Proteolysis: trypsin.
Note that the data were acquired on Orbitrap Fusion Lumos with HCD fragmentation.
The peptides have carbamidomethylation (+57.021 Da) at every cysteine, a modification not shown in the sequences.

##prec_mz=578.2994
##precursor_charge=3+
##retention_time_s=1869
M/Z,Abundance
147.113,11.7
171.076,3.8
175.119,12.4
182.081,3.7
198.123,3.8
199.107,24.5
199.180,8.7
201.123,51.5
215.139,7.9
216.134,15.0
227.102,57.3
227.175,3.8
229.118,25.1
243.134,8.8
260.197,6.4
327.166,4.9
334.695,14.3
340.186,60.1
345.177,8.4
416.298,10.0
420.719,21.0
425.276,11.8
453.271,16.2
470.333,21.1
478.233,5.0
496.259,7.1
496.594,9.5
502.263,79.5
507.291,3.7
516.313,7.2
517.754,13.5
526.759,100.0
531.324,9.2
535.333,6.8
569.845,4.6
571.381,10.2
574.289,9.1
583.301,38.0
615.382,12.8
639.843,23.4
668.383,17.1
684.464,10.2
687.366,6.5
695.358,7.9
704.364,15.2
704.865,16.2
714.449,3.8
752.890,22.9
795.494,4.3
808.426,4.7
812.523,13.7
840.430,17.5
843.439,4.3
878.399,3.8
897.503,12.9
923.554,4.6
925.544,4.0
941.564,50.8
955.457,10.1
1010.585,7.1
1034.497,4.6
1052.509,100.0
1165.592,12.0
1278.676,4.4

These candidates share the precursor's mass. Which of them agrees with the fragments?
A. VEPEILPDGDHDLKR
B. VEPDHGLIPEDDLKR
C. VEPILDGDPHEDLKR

Candidate A, VEPEILPDGDHDLKR. b and y ions that find a matching peak: 18 for A, 6 for B and 6 for C.

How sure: 0.99
Matched peaks:
175.12: y1
416.30: y3
531.32: y4
668.38: y5
334.70: y5^2
840.43: y7
420.72: y7^2
955.46: y8
478.23: y8^2
1052.51: y9
526.76: y9^2
1165.59: y10
583.30: y10^2
1278.68: y11
639.84: y11^2
704.36: y12^2
752.89: y13^2
502.26: y13^3
229.12: b2
1034.50: y9-H2O
517.75: y9-H2O^2
695.36: y12-H2O^2
201.12: a2
199.11: internal EP-CO
199.18: internal IL-CO
215.14: internal EI-CO
227.10: internal EP
227.18: internal IL
243.13: internal EI
340.19: internal PEI
453.27: internal PEIL
704.87: y12^2+i